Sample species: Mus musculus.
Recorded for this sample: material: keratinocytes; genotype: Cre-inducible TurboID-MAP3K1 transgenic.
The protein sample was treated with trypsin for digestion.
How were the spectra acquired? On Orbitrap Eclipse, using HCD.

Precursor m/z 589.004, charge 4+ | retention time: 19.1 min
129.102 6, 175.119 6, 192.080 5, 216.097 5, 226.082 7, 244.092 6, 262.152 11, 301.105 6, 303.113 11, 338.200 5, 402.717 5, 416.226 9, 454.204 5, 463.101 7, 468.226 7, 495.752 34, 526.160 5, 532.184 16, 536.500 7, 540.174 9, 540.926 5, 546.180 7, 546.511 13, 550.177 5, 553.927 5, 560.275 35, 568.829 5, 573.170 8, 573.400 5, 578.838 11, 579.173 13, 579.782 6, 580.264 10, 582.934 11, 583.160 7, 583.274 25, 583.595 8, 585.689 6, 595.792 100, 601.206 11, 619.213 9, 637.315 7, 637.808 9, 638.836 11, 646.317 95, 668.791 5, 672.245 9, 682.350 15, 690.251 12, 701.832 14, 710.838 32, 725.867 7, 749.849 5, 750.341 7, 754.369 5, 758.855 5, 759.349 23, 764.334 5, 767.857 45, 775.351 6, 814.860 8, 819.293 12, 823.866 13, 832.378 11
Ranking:
1. (+43.01)-MQNDSAENETAEGEEKRESR (fairly confident, 90%)
Theoretical neutral mass: 2351.9884 Da
Matched intensity: 66%
Source protein: Caldesmon 1 (Cald1, E9QA15)
Location: 137-156
Species: Mus musculus
Observed mass: 2351.987 Da
Order taken from the database: M1-Q2, N3-D4, G13-E14, K16-E18
Fragment assignments: 175.119 [y1], 216.097 [int EN-CO], 226.082 [int EN-H2O], 244.092 [int EN], 262.152 [y2], 303.113 [b2], 338.200 [y5++], 402.717 [y6++], 495.752 [y8++], 532.184 [b4], 560.275 [y9++], 595.792 [y10++], 601.206 [b5-H2O], 619.213 [b5], 637.315 [y11-H2O++], 637.808 [y11-NH3++], 646.317 [y11++], 672.245 [b6-H2O], 690.251 [b6], 701.832 [y12-H2O++], 710.838 [y12++], 758.855 [y13-H2O++], 759.349 [y13-NH3++], 767.857 [y13++], 819.293 [b7], 823.866 [y14-NH3++], 832.378 [y14++]